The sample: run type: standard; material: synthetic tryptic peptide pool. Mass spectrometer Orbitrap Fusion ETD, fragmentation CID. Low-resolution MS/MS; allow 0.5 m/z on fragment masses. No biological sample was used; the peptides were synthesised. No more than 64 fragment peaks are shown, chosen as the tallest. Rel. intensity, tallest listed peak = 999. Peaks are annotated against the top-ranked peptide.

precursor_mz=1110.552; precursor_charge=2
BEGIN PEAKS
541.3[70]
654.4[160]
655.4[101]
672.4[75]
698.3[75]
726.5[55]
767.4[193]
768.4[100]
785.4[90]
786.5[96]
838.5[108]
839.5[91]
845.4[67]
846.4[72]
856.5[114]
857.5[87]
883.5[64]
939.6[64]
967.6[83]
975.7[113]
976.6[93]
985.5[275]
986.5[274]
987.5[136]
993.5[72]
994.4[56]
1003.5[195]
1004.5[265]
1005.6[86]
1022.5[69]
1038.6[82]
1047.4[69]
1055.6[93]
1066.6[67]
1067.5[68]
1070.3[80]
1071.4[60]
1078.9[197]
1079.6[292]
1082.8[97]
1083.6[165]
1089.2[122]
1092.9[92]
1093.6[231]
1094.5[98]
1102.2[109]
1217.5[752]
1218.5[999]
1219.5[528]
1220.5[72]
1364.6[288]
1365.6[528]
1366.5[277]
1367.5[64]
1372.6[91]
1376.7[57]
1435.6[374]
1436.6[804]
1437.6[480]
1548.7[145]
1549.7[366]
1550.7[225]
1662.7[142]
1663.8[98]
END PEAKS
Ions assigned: [(1217.5, "y9"), (1435.6, "y11"), (1364.6, "y10"), (985.5, "b10-H2O"), (1003.5, "b10"), (767.4, "b8-H2O"), (654.4, "b7-H2O"), (1548.7, "y12"), (856.5, "b9"), (838.5, "b9-H2O"), (768.4, "b8-H2O iso1"), (785.4, "b8"), (672.4, "b7"), (698.3, "y5"), (541.3, "b6-H2O"), (845.4, "y6")]
Candidates, best first:
#1 MGVGTLLIAM(+15.99)PQFFMEQYK | very likely, 90%
Modifications: oxidation on M10
Intensity explained: 27%
Bond coverage: 6 of 18
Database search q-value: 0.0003
Neutral mass: 2219.089 Da